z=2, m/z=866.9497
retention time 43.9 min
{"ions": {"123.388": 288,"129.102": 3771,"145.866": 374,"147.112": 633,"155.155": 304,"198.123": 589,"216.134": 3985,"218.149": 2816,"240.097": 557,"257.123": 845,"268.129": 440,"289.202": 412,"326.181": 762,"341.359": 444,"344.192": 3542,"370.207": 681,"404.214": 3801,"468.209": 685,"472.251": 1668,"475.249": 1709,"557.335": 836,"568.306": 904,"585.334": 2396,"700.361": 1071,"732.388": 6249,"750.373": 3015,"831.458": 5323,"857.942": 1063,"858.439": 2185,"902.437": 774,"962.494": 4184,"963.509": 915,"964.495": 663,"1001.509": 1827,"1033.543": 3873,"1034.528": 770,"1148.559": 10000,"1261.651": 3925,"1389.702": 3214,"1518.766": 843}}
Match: SKQQIDAMVGSLAGEAK, 99%
Mods: none | Chemical formula: C72H125N21O26S | Calculated mass: 1731.8825 Da | Mass error: +1.3 ppm | Share of listed intensity explained: 91% | Backbone bonds with an ion: 12 of 16 | Source protein: Transcription initiation factor TFIID subunit 5 (TAF5, Q15542)
Fragment ions: 129.102 y1-H2O | 147.112 y1 | 198.123 b2-H2O | 216.134 b2 | 218.149 y2 | 257.123 int QQ | 326.181 b3-H2O | 344.192 b3 | 370.207 int QQI | 404.214 y4 | 472.251 b4 | 475.249 y5 | 568.306 b5-NH3 | 585.334 b5 | 700.361 b6 | 732.388 y8 | 750.373 y15-H2O^2 | 831.458 y9 | 857.942 precursor-H2O^2 | 858.439 precursor-NH3^2 | 902.437 b8 | 962.494 y10 | 1001.509 b9 | 1033.543 y11 | 1148.559 y12 | 1261.651 y13 | 1389.702 y14

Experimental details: The sample was obtained from Homo sapiens. Digest: trypsin. The peptide ions were fragmented by HCD.